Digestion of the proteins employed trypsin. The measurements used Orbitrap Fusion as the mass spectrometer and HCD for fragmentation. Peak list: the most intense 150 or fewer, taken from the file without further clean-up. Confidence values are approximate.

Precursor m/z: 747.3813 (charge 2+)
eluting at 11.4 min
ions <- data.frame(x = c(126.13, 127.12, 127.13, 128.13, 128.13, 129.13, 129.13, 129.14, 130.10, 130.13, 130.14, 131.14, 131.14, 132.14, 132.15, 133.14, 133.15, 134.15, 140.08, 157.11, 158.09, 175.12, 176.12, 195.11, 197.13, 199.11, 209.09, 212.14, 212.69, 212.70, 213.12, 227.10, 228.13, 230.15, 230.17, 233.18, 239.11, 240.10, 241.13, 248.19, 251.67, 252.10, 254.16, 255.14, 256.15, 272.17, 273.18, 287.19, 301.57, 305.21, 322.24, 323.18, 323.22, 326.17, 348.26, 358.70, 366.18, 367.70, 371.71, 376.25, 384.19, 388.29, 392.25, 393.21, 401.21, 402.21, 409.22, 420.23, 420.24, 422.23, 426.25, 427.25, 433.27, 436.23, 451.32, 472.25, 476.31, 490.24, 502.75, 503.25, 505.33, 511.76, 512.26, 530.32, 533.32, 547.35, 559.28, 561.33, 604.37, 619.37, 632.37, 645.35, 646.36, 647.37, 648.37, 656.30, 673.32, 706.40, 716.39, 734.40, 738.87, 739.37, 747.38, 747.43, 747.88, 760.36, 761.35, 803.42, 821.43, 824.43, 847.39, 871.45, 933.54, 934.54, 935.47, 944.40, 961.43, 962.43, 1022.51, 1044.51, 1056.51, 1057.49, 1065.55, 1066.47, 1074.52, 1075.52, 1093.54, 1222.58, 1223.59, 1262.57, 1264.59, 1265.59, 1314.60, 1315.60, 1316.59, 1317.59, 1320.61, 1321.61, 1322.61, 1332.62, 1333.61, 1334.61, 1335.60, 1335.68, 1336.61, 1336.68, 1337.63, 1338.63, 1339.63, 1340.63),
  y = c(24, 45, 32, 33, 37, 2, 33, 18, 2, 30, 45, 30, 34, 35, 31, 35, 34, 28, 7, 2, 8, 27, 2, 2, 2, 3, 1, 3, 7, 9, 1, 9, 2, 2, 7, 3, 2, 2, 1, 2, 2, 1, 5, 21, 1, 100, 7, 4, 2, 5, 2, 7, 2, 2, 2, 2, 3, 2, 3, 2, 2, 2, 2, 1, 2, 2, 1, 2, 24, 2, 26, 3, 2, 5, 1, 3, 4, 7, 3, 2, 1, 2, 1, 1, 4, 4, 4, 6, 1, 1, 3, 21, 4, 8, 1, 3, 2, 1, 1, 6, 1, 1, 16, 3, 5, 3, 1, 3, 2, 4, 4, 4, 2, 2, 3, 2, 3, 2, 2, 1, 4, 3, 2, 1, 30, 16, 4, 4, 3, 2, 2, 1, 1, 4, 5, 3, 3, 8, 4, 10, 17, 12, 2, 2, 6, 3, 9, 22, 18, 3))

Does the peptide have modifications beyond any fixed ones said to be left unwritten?
Yes. Mods: a TMTpro tag on the N-terminus.

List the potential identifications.
(+304.21)-DLNSSNSAEPR
Certainty: 99%

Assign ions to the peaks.
reporter 126.13
reporter 127.12
reporter 127.13
reporter 128.13
reporter 128.13
reporter 129.13
reporter 129.13
reporter 129.14
reporter 130.13
reporter 130.14
reporter 131.14
reporter 131.14
reporter 132.14
reporter 132.15
reporter 133.14
reporter 133.15
reporter 134.15
y1-H2O 157.11
y1-NH3 158.09
y1 175.12
y1 13C 176.12
internal-EP-CO 199.11
internal-EP-H2O 209.09
internal-EP 227.10
internal-LN 228.13
y2-H2O 254.16
y2-NH3 255.14
y2-NH3 13C 256.15
y2 272.17
y2 13C 273.18
intact tag 305.21
y3-NH3 384.19
a1 392.25
y3 401.21
b1 420.24
y4 472.25
a2 505.33
b2 533.32
y5 559.28
a3 619.37
b3 647.37
b3 13C 648.37
y6-NH3 656.30
y6 673.32
a4 706.40
b4-H2O 716.39
b4 734.40
p-NH3²⁺ 738.87
p-NH3²⁺ 13C 739.37
p²⁺ 747.38
p²⁺ 13C 747.88
y7 760.36
y7 13C 761.35
b5-H2O 803.42
b5 821.43
y8 847.39
b6 935.47
y9-NH3 944.40
y9 961.43
y9 13C 962.43
b7 1022.51
y10-H2O 1056.51
y10-NH3 1057.49
a8 1065.55
y10 1074.52
y10 13C 1075.52
b8 1093.54
b9 1222.58
b9 13C 1223.59

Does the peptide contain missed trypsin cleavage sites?
No, none.

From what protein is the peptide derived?
E3 ubiquitin-protein ligase PDZRN3 (Pdzrn3, P68907), residues 904 to 914.